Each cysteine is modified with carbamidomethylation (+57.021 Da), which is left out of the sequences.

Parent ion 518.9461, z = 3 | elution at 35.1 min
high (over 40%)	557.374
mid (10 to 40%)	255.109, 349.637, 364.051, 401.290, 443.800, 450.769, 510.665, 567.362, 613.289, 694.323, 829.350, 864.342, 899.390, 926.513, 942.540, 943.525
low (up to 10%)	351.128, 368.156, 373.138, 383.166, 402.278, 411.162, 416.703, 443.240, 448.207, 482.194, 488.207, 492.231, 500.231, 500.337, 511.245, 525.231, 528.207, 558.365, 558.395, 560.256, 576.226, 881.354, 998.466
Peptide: LDQGQAGDNVGVLLR (moderate, 70%) or none of these (very weak, 30%)
Measured neutral mass: 1553.816 Da
Ions assigned: y3 = 401.290 | b5-17 = 525.231 | y5 = 557.374 | b6 = 613.289 | b9 = 899.390 | y9 = 942.540 | b10 = 998.466

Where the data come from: Taxonomy: Caulobacter vibrioides NA1000. The sample: strain: NA1000; medium: PYE. Enzymatic digestion was performed using trypsin. The instrument was timsTOF Pro.